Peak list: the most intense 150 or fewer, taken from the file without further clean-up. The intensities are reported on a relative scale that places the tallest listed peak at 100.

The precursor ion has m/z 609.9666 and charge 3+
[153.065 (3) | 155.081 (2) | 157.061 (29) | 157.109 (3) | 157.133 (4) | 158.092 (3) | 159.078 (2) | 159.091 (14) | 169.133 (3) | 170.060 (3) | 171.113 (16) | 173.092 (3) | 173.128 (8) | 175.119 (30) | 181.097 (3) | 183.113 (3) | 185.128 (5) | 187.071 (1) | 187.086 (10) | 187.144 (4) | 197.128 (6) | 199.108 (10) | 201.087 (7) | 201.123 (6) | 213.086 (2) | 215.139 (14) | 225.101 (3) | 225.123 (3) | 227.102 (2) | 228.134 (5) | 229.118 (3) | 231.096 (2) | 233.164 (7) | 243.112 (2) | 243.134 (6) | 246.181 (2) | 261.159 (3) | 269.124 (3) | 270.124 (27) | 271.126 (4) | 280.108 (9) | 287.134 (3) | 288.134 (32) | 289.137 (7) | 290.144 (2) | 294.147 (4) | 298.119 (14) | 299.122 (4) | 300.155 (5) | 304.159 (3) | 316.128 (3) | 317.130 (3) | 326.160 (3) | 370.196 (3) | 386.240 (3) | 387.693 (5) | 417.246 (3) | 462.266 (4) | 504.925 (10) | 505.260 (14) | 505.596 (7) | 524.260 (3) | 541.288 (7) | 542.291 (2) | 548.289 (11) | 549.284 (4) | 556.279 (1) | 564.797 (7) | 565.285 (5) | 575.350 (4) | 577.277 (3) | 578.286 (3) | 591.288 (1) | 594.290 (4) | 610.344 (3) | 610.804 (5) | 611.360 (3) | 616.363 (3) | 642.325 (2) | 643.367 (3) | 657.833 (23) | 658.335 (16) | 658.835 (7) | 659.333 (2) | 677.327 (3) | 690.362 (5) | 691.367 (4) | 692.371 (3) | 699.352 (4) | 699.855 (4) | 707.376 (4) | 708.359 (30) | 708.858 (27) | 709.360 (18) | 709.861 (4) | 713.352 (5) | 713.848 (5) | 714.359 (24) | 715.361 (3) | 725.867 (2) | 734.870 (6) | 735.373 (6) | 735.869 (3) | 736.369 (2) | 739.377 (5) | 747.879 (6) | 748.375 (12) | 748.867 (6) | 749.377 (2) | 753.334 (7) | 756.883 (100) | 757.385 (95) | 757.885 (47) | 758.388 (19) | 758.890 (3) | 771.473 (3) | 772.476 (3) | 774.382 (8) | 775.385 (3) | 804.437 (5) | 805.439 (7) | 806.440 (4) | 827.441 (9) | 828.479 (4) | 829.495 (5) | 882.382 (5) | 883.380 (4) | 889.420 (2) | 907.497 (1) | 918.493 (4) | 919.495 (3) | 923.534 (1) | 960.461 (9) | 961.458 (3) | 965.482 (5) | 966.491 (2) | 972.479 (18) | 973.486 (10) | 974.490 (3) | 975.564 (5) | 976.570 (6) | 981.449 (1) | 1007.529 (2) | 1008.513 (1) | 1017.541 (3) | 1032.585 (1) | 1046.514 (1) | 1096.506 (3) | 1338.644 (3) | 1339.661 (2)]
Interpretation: EWPTWRPTPEMIER
Est. probability: 99%
Modifications: none
Calculated monoisotopic mass: 1826.8774 Da
Precursor error: +0.3 ppm
Intensity explained: 59%
Backbone bonds with an ion: 11 of 13
Protein: ErfK/YbiS/YcfS/YnhG family protein/Tat domain protein (SPO0438, Q5LWA4)
Organism: Ruegeria pomeroyi
Order not fixed by the main ion series: E1-W2, P7-T8
Matched peaks:
157.109  y1-H2O
158.092  y1-NH3
159.091  imm(W)
171.113  int PT-CO
175.119  y1
181.097  int PT-H2O
199.108  int PT
227.102  int PE
287.134  y2-NH3
288.134  a2
289.137  a2 isotope
298.119  b2-H2O
299.122  b2-H2O isotope
304.159  y2
316.128  b2
387.693  y6++
417.246  y3
504.925  y12+++
505.260  y12+++ isotope
505.596  y12+++ 2nd isotope
541.288  int PTWR
542.291  int PTWR isotope
548.289  y4
556.279  y9-NH3++
564.797  y9++
657.833  y10++
658.335  y10++ isotope
658.835  y10++ 2nd isotope
659.333  y10++ 3rd isotope
677.327  y5
699.352  y11-H2O++
699.855  y11-H2O++ isotope
708.359  y11++
708.858  y11++ isotope
709.360  y11++ 2nd isotope
709.861  y11++ 3rd isotope
747.879  y12-H2O++
748.375  y12-NH3++
756.883  y12++
757.385  y12++ isotope
757.885  y12++ 2nd isotope
758.388  y12++ 3rd isotope
774.382  y6
775.385  y6 isotope
972.479  y8
973.486  y8 isotope
974.490  y8 2nd isotope
Further peaks fit a co-eluting peptide: EIFGPVLSTVR/2 at m/z 609.35, with b2 243.134, y4 462.266, y5 575.350, y7 771.473, y9 975.564

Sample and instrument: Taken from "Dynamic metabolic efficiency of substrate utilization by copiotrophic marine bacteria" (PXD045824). The study covers Alteromonas macleodii and Ruegeria pomeroyi DSS-3. Conditions of this sample: strain: DSS-3; material: cells; medium: acetate. Enzyme used for proteolysis: trypsin. Run on Orbitrap Fusion.